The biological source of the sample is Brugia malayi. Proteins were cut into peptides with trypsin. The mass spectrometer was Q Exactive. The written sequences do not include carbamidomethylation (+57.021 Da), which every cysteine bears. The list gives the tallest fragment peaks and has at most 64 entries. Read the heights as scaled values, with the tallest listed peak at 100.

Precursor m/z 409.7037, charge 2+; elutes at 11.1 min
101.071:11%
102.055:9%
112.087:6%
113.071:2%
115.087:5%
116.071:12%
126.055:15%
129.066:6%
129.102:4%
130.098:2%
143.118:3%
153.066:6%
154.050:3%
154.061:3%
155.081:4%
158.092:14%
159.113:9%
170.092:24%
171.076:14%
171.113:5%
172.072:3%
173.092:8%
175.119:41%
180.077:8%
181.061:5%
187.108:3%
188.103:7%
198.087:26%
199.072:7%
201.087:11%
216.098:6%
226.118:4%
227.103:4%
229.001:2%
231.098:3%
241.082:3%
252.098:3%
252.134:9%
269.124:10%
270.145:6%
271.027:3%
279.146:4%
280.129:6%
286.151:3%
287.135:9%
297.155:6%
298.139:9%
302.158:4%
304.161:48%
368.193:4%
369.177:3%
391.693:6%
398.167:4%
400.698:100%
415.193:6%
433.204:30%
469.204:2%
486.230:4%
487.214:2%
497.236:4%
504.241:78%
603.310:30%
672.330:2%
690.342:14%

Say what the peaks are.
m/z 175.119: y(1)
m/z 304.161: y(2)
m/z 433.204: y(3)
m/z 504.241: y(4)
m/z 603.310: y(5)
m/z 302.158: y(5)(2+)
m/z 690.342: y(6)
m/z 216.098: b(2)
m/z 158.092: y(1)-NH3
m/z 286.151: y(2)-H2O
m/z 287.135: y(2)-NH3
m/z 415.193: y(3)-H2O
m/z 486.230: y(4)-H2O
m/z 487.214: y(4)-NH3
m/z 672.330: y(6)-H2O
m/z 198.087: b(2)-H2O
m/z 199.072: b(2)-NH3
m/z 297.155: b(3)-H2O
m/z 298.139: b(3)-NH3
m/z 368.193: b(4)-H2O
m/z 369.177: b(4)-NH3
m/z 497.236: b(5)-H2O
m/z 101.071: a(1)
m/z 188.103: a(2)
m/z 400.698: precursor-H2O(2+)
m/z 143.118: int(VA-CO)
m/z 159.113: int(SV-CO)
m/z 171.113: int(VA)
m/z 173.092: int(AE-CO)
m/z 187.108: int(SV)
m/z 201.087: int(AE)
m/z 102.055: E immonium
m/z 112.087: R-NH3 immonium

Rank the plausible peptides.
{"QSVAEER": "very strong"}

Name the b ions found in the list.
b2.

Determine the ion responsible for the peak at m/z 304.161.
Ion: y(2). m/z: 304.161. Corresponds to the last 2 residues (ER), charge 1+.

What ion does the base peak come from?
mz=400.698; ion=precursor-H2O(2+); description=the whole peptide after loss of water